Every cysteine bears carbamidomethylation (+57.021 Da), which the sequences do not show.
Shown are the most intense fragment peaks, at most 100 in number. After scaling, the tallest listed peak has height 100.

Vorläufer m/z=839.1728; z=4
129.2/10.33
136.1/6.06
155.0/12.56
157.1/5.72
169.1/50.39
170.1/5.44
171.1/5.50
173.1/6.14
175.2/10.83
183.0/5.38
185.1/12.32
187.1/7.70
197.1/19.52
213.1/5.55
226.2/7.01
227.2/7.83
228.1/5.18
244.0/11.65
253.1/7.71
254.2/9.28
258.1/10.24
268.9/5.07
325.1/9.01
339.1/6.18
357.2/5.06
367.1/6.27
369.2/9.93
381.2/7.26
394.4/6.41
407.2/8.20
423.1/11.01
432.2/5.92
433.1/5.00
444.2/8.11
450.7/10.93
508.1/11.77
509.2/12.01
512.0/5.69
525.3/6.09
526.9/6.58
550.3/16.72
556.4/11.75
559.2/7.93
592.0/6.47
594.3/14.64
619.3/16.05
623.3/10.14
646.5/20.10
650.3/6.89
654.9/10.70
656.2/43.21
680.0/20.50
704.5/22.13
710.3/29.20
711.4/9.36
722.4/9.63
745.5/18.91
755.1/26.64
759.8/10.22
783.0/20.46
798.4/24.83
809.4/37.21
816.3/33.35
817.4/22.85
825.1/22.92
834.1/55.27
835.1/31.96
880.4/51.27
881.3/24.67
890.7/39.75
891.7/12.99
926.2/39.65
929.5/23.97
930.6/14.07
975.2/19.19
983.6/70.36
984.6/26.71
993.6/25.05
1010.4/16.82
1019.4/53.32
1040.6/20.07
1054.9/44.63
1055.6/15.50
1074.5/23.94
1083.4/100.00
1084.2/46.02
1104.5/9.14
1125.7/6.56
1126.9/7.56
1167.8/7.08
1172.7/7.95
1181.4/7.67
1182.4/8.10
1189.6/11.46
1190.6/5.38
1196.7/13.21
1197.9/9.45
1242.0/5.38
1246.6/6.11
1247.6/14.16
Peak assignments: {"y1 +R": 175.2, "y4 +DWM[+15.9949]": 623.3, "y5 +S": 710.3, "y6 +V": 809.4, "y7 +A": 880.4, "y8 +I": 993.6, "y10 +PV": 1189.6, "y11 +G": 1246.6, "b3 +LRH": 407.2, "b5 +PD": 619.3, "b12²⁺": 654.9, "b13²⁺ +V": 704.5, "b15²⁺ +TS": 798.4, "b16²⁺ +A": 834.1, "b17²⁺ +L": 890.7, "b17³⁺": 594.3, "b18²⁺ +A": 926.2, "b19²⁺ +D": 983.6, "b19³⁺": 656.2, "b20²⁺ +A": 1019.4, "b20³⁺": 680.0, "b21²⁺ +A": 1054.9, "b22²⁺ +G": 1083.4, "b24²⁺ +PV": 1181.4, "y1-H2O": 157.1, "b16-H2O²⁺": 825.1, "y5 M+1": 711.4, "y7 M+1": 881.3, "y10 M+1": 1190.6}
Leading candidate: LRHPDEPAGTPHVTSALADAAGPVIAVSDWM[+15.9949]R
Assignment confidence: 99%
PTMs: oxidation on M31 | Elemental formula: C146H229N43O46S | Neutral mass: 3352.662 Da | Residues whose order the peaks leave open: L1-H3, P4-D5, E6-H12, T14-S15, P23-V24, D29-M31

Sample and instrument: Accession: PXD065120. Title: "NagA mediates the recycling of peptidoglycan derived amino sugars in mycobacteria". The sample was prepared from Mycolicibacterium smegmatis. The proteins had been digested by trypsin. Spectra from Orbitrap Fusion. Fragments were measured at unit resolution, so match them within 0.5 m/z.